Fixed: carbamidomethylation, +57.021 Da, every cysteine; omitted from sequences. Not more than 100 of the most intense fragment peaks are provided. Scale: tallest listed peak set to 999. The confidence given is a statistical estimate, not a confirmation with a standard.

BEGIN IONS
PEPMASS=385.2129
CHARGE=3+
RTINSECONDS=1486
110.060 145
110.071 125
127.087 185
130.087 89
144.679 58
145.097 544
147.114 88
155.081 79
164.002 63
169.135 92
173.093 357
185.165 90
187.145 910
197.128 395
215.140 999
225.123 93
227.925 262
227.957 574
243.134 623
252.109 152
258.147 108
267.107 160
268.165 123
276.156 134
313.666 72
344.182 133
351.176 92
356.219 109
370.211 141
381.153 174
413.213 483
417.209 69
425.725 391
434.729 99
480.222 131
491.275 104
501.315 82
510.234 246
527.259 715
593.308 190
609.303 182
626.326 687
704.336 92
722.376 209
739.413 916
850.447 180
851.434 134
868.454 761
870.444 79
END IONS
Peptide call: ATLELVNHEK - almost certain, 99%
Monoisotopic mass: 1152.6139 Da; Error: +2.6 ppm; Bonds covered: 8 of 9; Neutral mass: 1152.617 Da; Stretches of unproven order: A1-T2
Peaks accounted for: 215.140 -> int. TL | 739.413 -> y6 | 187.145 -> int. TL-CO | 868.454 -> y7 | 527.259 -> y4 | 626.326 -> y5 | 243.134 -> int. LE | 145.097 -> a2 | 413.213 -> y3 | 197.128 -> int. TL-H2O | 425.725 -> y7-H2O++ | 173.093 -> b2 | 510.234 -> y4-NH3 | 722.376 -> y6-NH3 | 609.303 -> y5-NH3 | 850.447 -> y7-H2O | 381.153 -> int. NHE | 267.107 -> int. HE | 252.109 -> int. NH | 370.211 -> y6++ | 276.156 -> y2 | 851.434 -> y7-NH3 | 344.182 -> int. TLE | 480.222 -> int. VNHE | 110.071 -> immonium H | 268.165 -> b3-H2O | 356.219 -> int. LEL | 258.147 -> y2-H2O | 491.275 -> y8++ | 434.729 -> y7++ | 225.123 -> int. LE-H2O | 351.176 -> int. VNH | 130.087 -> y1-NH3 | 147.114 -> y1 | 155.081 -> b2-H2O | 313.666 -> y5++

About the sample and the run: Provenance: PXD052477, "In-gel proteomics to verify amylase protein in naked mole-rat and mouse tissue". The study's record names Mus musculus and Heterocephalus glaber. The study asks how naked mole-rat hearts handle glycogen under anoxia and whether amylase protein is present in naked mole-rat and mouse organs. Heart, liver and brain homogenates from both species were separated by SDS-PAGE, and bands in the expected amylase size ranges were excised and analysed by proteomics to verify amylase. Conditions of this sample: extract: in-gel tryptic digest. Proteolytic enzyme: trypsin. How were the spectra acquired? On Orbitrap Exploris 480, using HCD.